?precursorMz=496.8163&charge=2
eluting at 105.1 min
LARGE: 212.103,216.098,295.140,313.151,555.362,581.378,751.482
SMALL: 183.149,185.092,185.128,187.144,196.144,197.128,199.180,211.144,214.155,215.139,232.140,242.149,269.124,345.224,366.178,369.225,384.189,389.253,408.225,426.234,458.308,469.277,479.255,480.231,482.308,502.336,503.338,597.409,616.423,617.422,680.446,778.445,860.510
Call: QLAVVLPPR
Probability correct: 99%
PTMs: none; Share of listed intensity explained: 18%; Cleavages seen: 5 of 8; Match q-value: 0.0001; Species: Chlorobaculum tepidum; Order not shown by the fragments: Q1-L2, P7-R9
Identified fragments: 214.16 = a2, 242.15 = b2, 369.23 = y3, 482.31 = y4, 581.38 = y5, 680.45 = y6, 751.48 = y7

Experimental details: Sample source (organism): Chlorobaculum tepidum TLS. Conditions of this sample: material: whole cell lysate; time: 40 hours post incubation. The protein sample was treated with trypsin for digestion. Frag. method: HCD.